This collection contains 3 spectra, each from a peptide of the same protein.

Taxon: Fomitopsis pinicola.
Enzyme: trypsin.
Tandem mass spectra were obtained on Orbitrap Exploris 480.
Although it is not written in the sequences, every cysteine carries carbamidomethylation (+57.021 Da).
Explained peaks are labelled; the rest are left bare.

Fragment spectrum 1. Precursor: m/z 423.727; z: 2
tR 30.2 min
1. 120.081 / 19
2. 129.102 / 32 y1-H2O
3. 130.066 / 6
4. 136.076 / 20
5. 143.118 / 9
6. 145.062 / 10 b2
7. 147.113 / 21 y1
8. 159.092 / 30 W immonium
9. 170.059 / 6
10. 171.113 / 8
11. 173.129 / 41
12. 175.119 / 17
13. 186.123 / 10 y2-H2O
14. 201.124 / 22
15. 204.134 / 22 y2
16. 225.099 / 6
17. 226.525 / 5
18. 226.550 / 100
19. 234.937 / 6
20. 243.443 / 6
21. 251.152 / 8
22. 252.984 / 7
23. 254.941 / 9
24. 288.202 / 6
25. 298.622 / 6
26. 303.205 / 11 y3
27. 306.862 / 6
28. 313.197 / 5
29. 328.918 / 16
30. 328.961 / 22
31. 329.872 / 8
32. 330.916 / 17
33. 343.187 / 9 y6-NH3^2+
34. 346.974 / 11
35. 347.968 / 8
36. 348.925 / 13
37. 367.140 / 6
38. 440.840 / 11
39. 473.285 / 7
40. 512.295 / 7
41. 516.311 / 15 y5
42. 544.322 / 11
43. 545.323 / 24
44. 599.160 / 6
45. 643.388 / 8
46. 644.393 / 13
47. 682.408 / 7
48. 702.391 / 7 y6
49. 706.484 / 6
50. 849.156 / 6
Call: GSWNVVGK - very strong

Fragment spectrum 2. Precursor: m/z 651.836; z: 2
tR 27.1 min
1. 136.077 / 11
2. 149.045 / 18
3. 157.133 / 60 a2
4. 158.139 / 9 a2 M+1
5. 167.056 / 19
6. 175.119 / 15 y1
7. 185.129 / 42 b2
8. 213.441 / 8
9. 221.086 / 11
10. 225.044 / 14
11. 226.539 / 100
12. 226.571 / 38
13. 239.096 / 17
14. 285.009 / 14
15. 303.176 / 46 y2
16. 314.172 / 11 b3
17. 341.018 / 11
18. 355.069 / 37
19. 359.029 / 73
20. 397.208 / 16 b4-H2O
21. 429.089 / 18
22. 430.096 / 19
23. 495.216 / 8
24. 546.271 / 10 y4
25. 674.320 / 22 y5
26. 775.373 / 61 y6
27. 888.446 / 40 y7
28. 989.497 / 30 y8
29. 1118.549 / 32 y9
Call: ALETLTQQDQR - very strong

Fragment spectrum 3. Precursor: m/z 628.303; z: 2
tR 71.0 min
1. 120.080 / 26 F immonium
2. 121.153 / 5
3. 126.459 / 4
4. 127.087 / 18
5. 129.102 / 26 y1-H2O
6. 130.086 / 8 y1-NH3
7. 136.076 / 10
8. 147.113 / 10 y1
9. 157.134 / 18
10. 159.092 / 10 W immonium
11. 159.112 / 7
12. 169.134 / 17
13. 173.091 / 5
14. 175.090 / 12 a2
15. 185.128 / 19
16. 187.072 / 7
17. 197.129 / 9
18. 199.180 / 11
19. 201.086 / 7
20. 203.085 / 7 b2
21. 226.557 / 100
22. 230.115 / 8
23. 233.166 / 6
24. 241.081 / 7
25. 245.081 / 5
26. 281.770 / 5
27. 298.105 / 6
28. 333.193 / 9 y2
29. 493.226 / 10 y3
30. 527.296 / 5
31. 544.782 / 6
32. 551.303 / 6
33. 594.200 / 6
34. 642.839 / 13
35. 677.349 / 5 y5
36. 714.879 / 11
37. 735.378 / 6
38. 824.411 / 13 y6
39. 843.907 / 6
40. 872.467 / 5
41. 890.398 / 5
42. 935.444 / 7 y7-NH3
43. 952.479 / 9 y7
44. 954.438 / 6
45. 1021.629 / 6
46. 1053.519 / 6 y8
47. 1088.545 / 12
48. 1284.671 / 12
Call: AMTQFALCWK - very strong

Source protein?
Piwi domain-containing protein (FOMPIDRAFT_1026829, S8EPA5, Fomitopsis schrenkii).

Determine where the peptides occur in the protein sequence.
ALETLTQQDQR (90-100), GSWNVVGK (276-283), AMTQFALCWK (466-475).

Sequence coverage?
covered=29; length=704 residues; coverage=4%